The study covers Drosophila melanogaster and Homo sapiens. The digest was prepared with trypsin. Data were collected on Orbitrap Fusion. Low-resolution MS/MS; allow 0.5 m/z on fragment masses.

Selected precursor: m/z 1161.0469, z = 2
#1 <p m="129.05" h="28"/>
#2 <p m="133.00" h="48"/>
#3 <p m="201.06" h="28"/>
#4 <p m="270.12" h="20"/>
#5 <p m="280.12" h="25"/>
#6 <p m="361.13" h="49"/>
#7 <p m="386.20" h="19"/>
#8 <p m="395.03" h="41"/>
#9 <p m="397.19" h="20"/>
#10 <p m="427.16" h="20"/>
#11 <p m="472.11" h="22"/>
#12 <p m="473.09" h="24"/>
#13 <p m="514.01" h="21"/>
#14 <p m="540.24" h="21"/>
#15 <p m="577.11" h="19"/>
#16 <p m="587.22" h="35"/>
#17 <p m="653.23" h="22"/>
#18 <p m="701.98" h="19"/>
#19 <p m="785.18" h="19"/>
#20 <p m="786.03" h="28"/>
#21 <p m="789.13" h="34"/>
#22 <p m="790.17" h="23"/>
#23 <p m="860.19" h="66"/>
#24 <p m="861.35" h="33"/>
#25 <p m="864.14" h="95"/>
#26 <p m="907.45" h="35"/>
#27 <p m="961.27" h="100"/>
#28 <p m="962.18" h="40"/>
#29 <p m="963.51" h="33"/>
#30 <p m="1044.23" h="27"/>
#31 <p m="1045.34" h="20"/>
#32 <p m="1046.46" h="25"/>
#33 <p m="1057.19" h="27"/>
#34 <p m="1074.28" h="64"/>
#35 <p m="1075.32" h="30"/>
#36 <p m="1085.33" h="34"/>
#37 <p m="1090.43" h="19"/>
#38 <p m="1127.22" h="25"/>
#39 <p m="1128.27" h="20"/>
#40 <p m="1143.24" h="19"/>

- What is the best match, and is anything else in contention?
    SLC[Carbamidomethyl]FSPNSQLLLTASDDGHMK (firm, 99%)

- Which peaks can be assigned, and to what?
  y1-H2O 129.05 | b2 201.06 | b3 361.13 | y3-H2O 397.19 | y4 472.11 | b5-H2O 577.11 | y5 587.22 | y6 701.98 | y7 789.13 | y8 860.19 | y8 iso1 861.35 | y16 2+ 864.14 | y17 2+ 907.45 | y9 961.27 | y9 iso1 962.18 | y10 1074.28 | y10 iso1 1075.32

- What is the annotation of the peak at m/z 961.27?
  Peak m/z 961.27 -> y9: the last 9 residues (TASDDGHMK), charge 1+.

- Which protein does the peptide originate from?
  Uncharacterized protein (Ski8, Q9XZ19, Drosophila melanogaster), residues 217 to 237.

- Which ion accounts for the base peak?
  The peak at m/z 961.27 is y9: the last 9 residues (TASDDGHMK), charge 1+.